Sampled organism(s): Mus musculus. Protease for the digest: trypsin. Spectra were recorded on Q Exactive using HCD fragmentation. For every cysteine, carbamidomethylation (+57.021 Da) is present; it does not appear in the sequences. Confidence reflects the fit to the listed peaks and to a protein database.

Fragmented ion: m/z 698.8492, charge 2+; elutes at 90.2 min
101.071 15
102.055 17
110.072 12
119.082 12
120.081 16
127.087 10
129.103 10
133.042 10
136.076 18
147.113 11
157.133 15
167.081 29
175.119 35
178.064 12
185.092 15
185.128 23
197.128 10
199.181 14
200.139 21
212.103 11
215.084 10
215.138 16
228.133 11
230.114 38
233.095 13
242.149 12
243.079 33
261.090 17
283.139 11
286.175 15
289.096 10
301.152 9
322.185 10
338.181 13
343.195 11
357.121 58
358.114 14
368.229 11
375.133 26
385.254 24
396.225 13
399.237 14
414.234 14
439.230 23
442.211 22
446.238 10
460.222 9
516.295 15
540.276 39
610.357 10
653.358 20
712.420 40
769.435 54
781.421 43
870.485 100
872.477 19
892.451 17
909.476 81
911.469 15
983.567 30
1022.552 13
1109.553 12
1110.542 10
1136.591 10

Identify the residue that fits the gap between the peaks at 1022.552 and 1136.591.
Gap 114.039: asparagine (N), residue mass 114.043.

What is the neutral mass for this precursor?
1395.684 Da, the result of (m/z minus 1.00728) times 2.

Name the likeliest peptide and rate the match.
  EMNIQQLTTYR | 99%

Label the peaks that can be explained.
- 909.476: y_7
- 357.121: b_3-H2O
- 781.421: y_6
- 540.276: y_4
- 175.119: y_1
- 243.079: b_2-H2O
- 375.133: b_3
- 439.230: y_3
- 653.358: y_5
- 136.076: imm Y
- 261.090: b_2
- 102.055: a_1
- 892.451: y_7-NH3
- 101.071: imm Q
- 338.181: y_2
- 233.095: a_2
- 1022.552: y_8
- 343.195: int. QLT
- 1136.591: y_9
- 446.238: y_7-H2O 2+
Probably mixed in: LATQLTGPVMPIR, 2+, precursor 698.90. Ions: b_2 185.128, b_3 286.175, y_3 385.254, b_4 414.234, y_4 516.295, y_6 712.420, y_7 769.435, y_8 870.485, y_9 983.567